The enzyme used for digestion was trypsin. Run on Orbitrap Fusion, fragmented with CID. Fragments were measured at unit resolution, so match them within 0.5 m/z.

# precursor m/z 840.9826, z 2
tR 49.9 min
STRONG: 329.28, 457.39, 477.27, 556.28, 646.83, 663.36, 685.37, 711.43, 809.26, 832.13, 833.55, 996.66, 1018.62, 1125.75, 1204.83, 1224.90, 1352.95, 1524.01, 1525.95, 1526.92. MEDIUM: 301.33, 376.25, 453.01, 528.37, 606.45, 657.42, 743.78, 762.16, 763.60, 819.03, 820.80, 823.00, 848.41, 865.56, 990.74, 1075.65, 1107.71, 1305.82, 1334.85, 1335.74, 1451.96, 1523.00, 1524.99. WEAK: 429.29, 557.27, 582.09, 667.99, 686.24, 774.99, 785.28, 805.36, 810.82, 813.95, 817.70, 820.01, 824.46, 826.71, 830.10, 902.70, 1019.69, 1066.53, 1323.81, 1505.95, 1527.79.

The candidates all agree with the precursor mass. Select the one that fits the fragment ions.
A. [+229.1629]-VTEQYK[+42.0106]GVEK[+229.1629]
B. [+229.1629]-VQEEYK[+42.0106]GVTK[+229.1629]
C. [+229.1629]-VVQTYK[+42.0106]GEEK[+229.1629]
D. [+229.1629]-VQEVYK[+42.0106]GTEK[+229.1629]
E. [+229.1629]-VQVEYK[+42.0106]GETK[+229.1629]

[+229.1629]-VQVEYK[+42.0106]GETK[+229.1629], choice E.

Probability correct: 0.99
Explained peaks: a1 (301.33), b1 (329.28), y1 (376.25), a2 (429.29), b2 (457.39), y2 (477.27), a3 (528.37), b3 (556.28), b3 M+1 (557.27), y3 (606.45), a4 (657.42), y4 (663.36), y9-18^2 (667.99), b4 (685.37), b4 M+1 (686.24), precursor-18^2 (832.13), y5 (833.55), b5 (848.41), y6 (996.66), b6 (1018.62), b6 M+1 (1019.69), b7 (1075.65), y7-18 (1107.71), y7 (1125.75), b8 (1204.83), y8 (1224.90), b9 (1305.82), y9-18 (1334.85), y9-17 (1335.74), y9 (1352.95)